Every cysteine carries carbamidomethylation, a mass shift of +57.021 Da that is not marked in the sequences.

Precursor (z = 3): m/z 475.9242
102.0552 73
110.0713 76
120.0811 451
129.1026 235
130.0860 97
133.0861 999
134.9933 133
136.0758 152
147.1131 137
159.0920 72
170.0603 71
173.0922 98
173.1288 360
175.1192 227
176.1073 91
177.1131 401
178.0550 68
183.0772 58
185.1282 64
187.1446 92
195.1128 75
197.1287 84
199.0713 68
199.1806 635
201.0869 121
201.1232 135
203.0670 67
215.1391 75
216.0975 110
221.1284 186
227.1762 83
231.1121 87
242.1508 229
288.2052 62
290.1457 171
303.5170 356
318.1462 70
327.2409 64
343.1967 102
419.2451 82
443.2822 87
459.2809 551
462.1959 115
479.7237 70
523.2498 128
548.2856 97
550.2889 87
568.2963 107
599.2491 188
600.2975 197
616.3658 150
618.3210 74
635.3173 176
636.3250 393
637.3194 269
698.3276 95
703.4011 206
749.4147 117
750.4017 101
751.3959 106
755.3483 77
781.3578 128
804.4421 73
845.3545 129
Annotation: 199.1806 (a2), 175.1192 (y1), 600.2975 (y11++), 599.2491 (y5), 290.1457 (y2), 845.3545 (y7), 781.3578 (y7-CH4SO), 462.1959 (y4), 568.2963 (y11-CH4SO++), 698.3276 (y6), 227.1762 (b2), 110.0713 (H immonium), 479.7237 (y8++)
Candidate: LIGALIM[Oxidation]VHGDDR, near certain
PTMs: oxidation on M7
Molecular formula: C61H104N18O19S
Theoretical neutral mass: 1424.7446 Da
Explained intensity: 21%
Precursor neutral mass: 1424.751 Da
Residues the ladder does not order: G3-L5, G10-D11

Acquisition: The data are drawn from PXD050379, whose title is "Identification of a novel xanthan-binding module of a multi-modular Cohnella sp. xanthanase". The sample analysed here came from Cohnella sp. Culture supernatants in LDS buffer, short NuPAGE run, in-gel trypsin digestion; nanoLC C18 110 min gradient on Q Exactive HF-X, positive DDA HCD; MaxQuant LFQ. The sample: strain: 56 VKM B-36720; genome: JAZDQE000000000; material: culture supernatant (secretome); extract: in-gel tryptic digest. Proteolytic enzyme: trypsin. Tandem mass spectra were obtained by HCD.